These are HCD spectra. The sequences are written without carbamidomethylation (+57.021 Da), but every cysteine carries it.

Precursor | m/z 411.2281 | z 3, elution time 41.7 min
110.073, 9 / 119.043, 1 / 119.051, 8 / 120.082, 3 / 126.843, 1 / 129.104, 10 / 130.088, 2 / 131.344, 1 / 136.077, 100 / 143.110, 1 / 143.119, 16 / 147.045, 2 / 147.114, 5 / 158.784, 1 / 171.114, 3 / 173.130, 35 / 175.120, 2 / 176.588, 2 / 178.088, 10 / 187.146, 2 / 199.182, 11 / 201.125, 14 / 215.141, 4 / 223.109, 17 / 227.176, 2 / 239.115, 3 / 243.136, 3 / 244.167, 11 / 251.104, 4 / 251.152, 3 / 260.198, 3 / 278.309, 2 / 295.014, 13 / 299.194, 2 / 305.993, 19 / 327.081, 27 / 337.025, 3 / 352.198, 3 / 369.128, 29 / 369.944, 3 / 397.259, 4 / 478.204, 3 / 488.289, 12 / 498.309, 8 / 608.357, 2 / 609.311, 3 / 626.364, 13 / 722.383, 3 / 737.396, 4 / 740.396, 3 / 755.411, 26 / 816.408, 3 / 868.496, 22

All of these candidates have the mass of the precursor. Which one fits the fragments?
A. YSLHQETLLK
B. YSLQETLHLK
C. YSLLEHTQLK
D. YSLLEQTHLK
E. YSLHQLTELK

YSLLEQTHLK, option D.

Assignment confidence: high
Assigned peaks: [(136.077, "imm. Y"), (173.130, "int SL-CO"), (755.411, "y6"), (868.496, "y7"), (223.109, "a2"), (201.125, "int SL"), (626.364, "y5"), (199.182, "int LL-CO"), (129.104, "y1-H2O"), (110.073, "imm. H"), (498.309, "y4"), (147.114, "y1"), (215.141, "int LE-CO"), (251.104, "b2"), (737.396, "y6-H2O"), (397.259, "y3"), (260.198, "y2"), (239.115, "int TH"), (243.136, "int LE"), (352.198, "int THL"), (251.152, "int HL"), (608.357, "y5-H2O"), (130.088, "y1-NH3"), (227.176, "int LL")]